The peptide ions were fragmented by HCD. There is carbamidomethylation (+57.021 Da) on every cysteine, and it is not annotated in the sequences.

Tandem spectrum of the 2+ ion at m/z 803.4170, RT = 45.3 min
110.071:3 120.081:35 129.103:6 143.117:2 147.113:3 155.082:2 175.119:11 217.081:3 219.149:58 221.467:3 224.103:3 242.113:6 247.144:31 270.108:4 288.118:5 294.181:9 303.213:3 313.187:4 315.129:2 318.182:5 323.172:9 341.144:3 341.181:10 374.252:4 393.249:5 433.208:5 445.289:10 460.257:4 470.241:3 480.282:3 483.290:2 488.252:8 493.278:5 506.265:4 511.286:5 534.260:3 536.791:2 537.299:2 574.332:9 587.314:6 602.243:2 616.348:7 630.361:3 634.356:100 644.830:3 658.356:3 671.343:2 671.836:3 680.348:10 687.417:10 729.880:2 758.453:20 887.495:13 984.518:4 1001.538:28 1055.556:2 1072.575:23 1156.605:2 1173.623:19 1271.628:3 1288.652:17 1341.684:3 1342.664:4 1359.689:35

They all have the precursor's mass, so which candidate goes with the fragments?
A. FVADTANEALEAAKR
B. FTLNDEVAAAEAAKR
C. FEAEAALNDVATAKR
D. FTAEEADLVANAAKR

The answer is FVADTANEALEAAKR, option A. Matching the b and y ions to the spectrum gives 22 for A, 6 for B, 4 for C and 6 for D.

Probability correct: 0.99
Fragment matches: 219.149 a2, 120.081 imm(F), 1359.689 y13, 247.144 b2, 1001.538 y9, 1072.575 y10, 758.453 y7, 1173.623 y11, 1288.652 y12, 887.495 y8, 175.119 y1, 680.348 y13 2+, 687.417 y6, 445.289 y4, 574.332 y5, 587.314 y11 2+, 318.182 b3, 288.118 int(ADT), 433.208 b4, 1342.664 y13-NH3, 270.108 int(ADT-H2O), 374.252 y3, 506.265 a5, 984.518 y9-NH3, 534.260 b5, 671.836 y13-NH3 2+, 303.213 y2, 644.830 y12 2+, 1271.628 y12-NH3, 1341.684 y13-H2O, 217.081 int(DT), 729.880 y14 2+, 315.129 int(ANE), 1055.556 y10-NH3, 671.343 y13-H2O 2+, 1156.605 y11-NH3, 536.791 y10 2+